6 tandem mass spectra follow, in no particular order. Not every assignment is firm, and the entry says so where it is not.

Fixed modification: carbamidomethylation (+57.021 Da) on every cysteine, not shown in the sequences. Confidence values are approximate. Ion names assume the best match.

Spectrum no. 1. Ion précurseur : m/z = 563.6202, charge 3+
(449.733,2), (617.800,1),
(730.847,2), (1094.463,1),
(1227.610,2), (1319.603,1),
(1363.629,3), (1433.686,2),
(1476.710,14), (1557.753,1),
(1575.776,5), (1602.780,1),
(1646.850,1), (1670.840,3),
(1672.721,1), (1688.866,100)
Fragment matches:
449.733  y8^2+
1363.629  y12
1476.710  y13 +L
1575.776  y14 +V
1227.610  b11
1557.753  y14-H2O
1688.866  p
ID: LVLEVAQHLGESTVR, carrying a calcium ion in place of two protons (+37.947 Da) at an undetermined site (tentative)

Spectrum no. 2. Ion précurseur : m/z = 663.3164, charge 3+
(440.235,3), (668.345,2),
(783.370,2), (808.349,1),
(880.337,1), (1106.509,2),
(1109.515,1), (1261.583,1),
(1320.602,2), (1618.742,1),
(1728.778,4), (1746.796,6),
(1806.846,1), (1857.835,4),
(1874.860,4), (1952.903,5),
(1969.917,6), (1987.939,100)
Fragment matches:
440.235  y3 +HQR
668.345  y5 +LD
783.370  y6 +D
1261.583  y10
1618.742  y13 +ELD
1746.796  y14 +Q
1874.860  y15 +Q
880.337  b7
1106.509  b9 +LL
1320.602  b11 +VD
1728.778  y14-H2O
1857.835  y15-NH3
1987.939  p
ID: LQQELDDLLVDLDHQR with a calcium ion in place of two protons (+37.947 Da); the site is not settled (fairly confident)

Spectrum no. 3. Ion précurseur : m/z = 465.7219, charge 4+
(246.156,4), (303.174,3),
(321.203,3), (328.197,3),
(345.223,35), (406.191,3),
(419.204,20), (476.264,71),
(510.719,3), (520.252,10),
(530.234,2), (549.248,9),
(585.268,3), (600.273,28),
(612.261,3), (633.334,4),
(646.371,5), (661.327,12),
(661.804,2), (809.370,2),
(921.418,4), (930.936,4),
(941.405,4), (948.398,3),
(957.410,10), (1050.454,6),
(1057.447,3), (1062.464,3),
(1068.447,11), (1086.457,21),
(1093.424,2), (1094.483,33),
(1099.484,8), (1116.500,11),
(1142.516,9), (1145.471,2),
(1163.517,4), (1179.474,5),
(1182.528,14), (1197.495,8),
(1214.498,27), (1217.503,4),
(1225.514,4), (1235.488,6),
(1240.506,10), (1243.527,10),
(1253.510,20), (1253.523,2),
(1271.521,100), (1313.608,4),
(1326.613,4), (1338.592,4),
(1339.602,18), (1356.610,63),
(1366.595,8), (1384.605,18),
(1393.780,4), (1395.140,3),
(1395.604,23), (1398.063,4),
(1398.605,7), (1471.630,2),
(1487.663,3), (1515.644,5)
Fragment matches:
246.156  y2 +AR
345.223  y3 +V
476.264  y4 +M
646.371  y6 +GI
1086.457  y10
600.273  y11^2+ +L
419.204  b3 +RFD
661.327  b5 +EI
941.405  b7 +LE(ca)
1214.498  b10 +ASD
1271.521  b11 +G
1384.605  b12 +I
1515.644  b13 +M
328.197  y3-NH3
1068.447  y10-H2O
530.234  b4-H2O
1253.510  b11-H2O
1366.595  b12-H2O
633.334  a5
1243.527  a11
1356.610  a12
ID: RFDEILEASDGIMVAR plus a calcium ion in place of two protons (+37.947 Da), site not determined (fairly confident)

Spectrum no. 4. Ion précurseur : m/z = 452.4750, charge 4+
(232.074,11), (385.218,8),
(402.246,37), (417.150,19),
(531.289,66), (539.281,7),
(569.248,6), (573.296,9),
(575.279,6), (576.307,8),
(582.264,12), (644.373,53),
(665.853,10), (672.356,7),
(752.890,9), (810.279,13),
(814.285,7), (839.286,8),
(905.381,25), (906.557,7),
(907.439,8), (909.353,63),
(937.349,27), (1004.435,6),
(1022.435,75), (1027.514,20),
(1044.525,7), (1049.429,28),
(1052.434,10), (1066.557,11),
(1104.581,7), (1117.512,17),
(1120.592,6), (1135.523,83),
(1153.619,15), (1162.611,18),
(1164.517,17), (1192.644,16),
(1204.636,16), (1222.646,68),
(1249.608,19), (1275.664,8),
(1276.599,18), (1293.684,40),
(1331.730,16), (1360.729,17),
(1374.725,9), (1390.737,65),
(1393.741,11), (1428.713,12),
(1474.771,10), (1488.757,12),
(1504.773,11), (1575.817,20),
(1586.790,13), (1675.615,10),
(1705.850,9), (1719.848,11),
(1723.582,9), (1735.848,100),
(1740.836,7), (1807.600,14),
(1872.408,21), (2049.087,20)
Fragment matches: none
ID: no confident match

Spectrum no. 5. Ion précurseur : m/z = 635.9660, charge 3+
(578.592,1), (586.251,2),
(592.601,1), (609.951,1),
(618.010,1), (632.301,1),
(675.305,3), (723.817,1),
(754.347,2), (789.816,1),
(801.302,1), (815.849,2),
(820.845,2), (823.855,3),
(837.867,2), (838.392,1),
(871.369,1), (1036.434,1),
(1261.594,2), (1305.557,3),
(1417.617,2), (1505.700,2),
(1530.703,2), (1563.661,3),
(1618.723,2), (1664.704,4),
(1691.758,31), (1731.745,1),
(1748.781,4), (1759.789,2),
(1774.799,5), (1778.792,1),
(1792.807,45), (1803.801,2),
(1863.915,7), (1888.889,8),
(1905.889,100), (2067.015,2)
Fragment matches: none
ID: unassigned

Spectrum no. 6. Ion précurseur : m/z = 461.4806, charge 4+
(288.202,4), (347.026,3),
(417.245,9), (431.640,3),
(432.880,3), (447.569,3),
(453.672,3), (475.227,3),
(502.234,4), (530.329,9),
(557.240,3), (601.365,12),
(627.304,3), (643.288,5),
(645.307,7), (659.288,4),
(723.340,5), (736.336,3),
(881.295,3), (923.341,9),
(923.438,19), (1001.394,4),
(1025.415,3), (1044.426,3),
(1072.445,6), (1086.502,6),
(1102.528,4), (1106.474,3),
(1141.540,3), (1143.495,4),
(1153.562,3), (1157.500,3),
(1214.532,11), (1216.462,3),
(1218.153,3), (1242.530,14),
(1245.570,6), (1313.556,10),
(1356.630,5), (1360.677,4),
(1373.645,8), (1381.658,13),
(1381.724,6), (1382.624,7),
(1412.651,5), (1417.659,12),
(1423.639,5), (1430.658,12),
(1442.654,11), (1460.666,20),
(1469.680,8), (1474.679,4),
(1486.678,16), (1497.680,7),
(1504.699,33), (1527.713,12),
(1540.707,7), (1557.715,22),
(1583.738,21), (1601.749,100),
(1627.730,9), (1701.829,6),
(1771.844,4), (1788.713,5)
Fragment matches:
288.202  y2 +LR
417.245  y3 +E
530.329  y4 +L
601.365  y5 +A
645.307  y11^2+
1417.659  y13 +GA
1504.699  y14 +S
1601.749  y15 +P
1771.844  y17 +AV
1242.530  b13
1313.556  b14 +A
1486.678  y14-H2O
1583.738  y15-H2O
1214.532  a13
ID: AAVPSGASTGIYEALELR, carrying a potassium ion in place of a proton (+37.956 Da) at an undetermined site (fairly confident)

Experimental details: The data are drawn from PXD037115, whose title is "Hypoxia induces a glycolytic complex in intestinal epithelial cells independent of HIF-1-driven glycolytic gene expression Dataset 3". Taxonomy: Homo sapiens. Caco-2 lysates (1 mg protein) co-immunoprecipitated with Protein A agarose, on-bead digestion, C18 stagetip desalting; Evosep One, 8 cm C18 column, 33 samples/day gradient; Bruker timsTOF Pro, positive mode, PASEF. Cleavage enzyme: trypsin. Where isotope peaks gave a fragment's charge, it was converted to its singly charged m/z.